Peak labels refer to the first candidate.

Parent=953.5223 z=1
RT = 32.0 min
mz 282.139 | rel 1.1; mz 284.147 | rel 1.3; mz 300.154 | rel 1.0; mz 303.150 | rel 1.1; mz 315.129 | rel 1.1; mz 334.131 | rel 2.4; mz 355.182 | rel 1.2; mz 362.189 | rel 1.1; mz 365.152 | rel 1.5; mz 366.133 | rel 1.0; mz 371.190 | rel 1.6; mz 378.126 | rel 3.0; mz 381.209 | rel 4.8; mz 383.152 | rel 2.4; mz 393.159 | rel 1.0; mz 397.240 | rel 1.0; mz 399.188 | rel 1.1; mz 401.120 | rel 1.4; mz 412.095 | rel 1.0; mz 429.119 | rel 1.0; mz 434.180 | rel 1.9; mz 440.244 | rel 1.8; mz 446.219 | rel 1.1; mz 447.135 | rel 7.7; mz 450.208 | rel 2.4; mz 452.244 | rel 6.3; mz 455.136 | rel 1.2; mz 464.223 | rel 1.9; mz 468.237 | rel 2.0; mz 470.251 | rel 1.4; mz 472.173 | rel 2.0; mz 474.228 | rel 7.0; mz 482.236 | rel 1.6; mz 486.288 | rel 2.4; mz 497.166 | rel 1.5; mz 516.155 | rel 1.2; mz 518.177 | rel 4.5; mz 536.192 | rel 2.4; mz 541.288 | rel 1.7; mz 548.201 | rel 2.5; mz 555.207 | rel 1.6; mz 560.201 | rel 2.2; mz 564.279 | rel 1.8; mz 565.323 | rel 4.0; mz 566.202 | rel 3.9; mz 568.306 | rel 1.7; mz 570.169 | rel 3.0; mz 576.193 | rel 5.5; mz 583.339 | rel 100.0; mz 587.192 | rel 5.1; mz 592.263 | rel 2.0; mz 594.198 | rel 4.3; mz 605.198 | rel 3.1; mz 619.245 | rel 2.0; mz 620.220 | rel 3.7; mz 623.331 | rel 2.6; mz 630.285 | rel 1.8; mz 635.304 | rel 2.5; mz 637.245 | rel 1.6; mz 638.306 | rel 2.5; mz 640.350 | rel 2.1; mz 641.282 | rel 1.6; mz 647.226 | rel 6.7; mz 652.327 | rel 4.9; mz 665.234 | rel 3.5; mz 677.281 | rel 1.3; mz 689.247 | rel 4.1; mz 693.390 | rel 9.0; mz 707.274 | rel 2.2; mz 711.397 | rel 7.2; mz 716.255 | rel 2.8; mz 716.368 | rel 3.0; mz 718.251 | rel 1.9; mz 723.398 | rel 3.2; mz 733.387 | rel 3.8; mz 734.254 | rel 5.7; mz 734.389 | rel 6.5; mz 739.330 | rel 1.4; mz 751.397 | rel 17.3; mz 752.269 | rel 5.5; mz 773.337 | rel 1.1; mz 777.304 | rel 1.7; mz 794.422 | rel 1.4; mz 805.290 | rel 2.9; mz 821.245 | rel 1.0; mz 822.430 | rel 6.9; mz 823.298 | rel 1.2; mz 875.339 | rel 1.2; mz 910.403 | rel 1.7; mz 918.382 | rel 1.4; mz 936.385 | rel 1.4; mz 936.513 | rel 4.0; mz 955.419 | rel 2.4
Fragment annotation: 282.14: int PPS; 371.19: b3; 381.21: int PPSV; 440.24: a4; 452.24: int PPSVA; 468.24: b4; 486.29: y5; 565.32: y6-18; 583.34: y6; 635.30: b6-17; 652.33: b6; 693.39: y7-18; 711.40: y7; 723.40: a7; 733.39: b7-18; 751.40: b7; 822.43: b8
Best candidate: LEQPPSVAL 99%
Modifications: none | Molecular formula: C43H72N10O14 | Error: -8.3 ppm | Bonds covered: 6 of 8 | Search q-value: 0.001 | Protein: Nuclear factor of activated T-cells, cytoplasmic 1 (NFATC1, O95644) | Position in protein: 340-348 | Taxon: Homo sapiens | Precursor neutral mass: 952.515 Da
Probably co-isolated: SEDDFASAL (1+), giving 447.14: b4; 594.20: b5; 665.23: b6; 752.27: b7; 823.30: b8

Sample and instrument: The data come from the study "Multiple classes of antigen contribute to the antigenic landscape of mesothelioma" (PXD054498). The analysed material came from Homo sapiens. Experimental condition: material: pleural effusion cells; clinical group: epithelioid malignant pleural mesothelioma; extract: HLA class I peptides (W6/32 immunoprecipitation). Undigested sample; no protease applied. MS used: Bruker Daltonics timsTOF series.